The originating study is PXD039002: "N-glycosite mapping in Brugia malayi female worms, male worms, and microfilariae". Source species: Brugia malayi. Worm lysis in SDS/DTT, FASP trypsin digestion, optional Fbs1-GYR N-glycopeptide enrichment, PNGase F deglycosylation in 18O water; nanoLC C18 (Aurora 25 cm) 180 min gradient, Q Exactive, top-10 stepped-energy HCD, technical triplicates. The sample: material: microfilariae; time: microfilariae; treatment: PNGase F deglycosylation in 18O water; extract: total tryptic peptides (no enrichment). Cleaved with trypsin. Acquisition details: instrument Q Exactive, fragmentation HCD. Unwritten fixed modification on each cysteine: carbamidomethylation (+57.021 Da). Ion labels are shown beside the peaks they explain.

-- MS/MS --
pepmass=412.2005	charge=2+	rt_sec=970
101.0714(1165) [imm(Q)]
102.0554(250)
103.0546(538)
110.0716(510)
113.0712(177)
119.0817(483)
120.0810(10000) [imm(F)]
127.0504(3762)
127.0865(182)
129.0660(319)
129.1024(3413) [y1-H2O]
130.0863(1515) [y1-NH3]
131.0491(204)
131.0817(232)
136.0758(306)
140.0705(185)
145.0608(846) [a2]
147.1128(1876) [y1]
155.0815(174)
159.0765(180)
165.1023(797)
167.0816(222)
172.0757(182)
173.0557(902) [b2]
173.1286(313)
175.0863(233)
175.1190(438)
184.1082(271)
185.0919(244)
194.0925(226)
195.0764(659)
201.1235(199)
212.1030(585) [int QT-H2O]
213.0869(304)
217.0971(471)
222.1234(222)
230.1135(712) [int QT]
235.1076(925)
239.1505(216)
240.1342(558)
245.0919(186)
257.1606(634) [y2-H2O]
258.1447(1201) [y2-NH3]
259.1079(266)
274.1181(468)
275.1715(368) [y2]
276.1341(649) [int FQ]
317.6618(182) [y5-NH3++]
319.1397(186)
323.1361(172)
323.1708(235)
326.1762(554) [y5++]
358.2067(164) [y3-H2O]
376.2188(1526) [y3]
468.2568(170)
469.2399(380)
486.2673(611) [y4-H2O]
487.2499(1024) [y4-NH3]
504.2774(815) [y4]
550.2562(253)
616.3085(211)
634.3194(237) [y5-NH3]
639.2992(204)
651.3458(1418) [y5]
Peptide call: GDFQTQK
Assignment confidence: confident, 99%
PTMs: none; Mass error: -0.9 ppm; Intensity explained: 65%; Cleavages seen: 5 of 6; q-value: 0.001; Protein match: Importin subunit alpha (bma-ima-3, A0A0K0JBS4); Location: 379-385; Residues whose order the peaks leave open: G1-D2